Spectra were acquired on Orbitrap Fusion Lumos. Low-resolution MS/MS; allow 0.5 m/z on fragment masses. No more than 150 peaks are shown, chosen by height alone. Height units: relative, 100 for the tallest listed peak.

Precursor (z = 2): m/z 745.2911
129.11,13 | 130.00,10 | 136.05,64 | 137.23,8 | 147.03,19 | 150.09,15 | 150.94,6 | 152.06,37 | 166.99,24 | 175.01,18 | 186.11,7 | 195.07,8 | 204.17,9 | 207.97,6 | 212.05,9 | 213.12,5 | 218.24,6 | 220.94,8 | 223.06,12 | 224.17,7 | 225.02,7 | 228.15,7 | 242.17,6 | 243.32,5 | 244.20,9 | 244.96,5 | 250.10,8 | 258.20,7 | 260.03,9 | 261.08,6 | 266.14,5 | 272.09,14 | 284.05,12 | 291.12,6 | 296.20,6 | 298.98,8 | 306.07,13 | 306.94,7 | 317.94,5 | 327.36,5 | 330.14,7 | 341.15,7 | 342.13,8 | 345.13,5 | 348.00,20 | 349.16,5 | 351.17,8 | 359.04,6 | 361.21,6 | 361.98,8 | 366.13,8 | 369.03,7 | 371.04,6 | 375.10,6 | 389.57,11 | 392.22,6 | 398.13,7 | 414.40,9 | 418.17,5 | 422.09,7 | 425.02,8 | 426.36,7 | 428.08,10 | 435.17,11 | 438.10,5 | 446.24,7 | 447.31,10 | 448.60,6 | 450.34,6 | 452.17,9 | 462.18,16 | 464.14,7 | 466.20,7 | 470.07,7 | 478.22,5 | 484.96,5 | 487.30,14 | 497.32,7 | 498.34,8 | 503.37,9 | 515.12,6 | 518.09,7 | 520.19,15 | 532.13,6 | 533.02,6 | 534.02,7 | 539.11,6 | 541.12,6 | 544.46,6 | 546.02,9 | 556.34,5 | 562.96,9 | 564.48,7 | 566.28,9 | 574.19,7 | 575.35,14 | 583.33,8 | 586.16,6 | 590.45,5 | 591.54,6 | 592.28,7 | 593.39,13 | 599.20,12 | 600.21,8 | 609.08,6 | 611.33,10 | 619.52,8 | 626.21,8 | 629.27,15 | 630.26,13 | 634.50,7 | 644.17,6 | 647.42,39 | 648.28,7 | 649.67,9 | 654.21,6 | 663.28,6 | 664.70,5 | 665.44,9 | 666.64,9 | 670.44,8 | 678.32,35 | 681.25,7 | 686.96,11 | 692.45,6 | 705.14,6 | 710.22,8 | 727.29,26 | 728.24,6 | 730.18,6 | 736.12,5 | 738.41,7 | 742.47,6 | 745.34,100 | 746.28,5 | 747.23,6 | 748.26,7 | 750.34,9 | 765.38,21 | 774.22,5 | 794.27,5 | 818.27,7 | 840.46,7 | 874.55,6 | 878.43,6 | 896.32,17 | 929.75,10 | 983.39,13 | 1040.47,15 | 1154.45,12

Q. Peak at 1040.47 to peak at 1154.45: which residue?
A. The observed gap, 113.98, agrees with the residue mass of asparagine (N), 114.04.

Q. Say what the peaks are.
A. y1 (175.01), y3 (349.16), a4 (422.09), y5 (520.19), y6-NH3 (574.19), y7 (678.32), y8 (765.38), b8-H2O (794.27), y9 (896.32), y10 (983.39), y11 (1040.47), y12 (1154.45)

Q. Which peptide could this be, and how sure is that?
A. AS(ph)PNGSMSSAGNSSR, 99%

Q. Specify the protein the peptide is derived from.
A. BTB/POZ domain-containing protein 10 (Btbd10, Q80X66), residues 118 to 132.

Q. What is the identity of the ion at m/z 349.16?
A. m/z 349.16 corresponds to y3, i.e. the last 3 residues (SSR), charge 1+.